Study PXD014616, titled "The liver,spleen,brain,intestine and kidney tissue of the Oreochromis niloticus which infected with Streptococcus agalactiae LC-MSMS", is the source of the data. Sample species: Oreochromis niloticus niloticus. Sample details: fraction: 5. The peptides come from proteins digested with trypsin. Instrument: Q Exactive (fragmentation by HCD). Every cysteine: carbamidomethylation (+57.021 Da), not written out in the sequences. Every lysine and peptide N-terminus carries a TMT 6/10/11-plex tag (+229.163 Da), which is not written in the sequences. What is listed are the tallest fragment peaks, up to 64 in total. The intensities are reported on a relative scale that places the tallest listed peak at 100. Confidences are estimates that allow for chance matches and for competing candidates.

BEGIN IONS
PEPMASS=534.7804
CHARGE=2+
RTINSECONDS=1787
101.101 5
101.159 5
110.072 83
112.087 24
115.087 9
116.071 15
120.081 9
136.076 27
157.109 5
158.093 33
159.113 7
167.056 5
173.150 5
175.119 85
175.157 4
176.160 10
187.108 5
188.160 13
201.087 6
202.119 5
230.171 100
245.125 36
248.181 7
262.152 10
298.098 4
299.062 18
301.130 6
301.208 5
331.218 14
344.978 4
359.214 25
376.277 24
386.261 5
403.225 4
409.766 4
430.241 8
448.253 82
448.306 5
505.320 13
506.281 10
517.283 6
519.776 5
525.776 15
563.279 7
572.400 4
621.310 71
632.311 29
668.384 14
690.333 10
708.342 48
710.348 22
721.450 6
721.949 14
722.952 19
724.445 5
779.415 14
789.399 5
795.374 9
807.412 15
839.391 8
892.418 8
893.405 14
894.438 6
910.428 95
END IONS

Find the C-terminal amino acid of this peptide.
It is arginine (R).

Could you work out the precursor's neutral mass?
With 1.00728 as the proton mass, (m/z − 1.00728) × 2 = 1067.546 Da.

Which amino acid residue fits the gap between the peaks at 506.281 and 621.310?
The residue mass of aspartate (D) is 115.027, which matches the gap of 115.029.

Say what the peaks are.
mz,ion
175.119,y1
262.152,y2
448.253,y4
563.279,y5
710.348,y6
359.214,b1
506.281,b2
621.310,b3
708.342,b4
807.412,b5
894.438,b6
157.109,y1-H2O
158.093,y1-NH3
245.125,y2-NH3
430.241,y4-H2O
690.333,b4-H2O
789.399,b5-H2O
331.218,a1
779.415,a5
525.776,prec-H2O^2+
159.113,int SV-CO
187.108,int SV
112.087,immonium R-NH3
120.081,immonium F
230.171,tag ion

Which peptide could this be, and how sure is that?
EFDSVSR (confidence 0.99)

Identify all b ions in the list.
b1, b2, b3, b4, b5 and b6.

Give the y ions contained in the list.
y1, y2, y4, y5 and y6.

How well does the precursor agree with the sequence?
The m/z should be 534.7798 in theory, so the error is +1.1 ppm.

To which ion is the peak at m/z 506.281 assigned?
m/z: 506.281 | Ion: b2 | Description: the first 2 residues (EF), charge 1+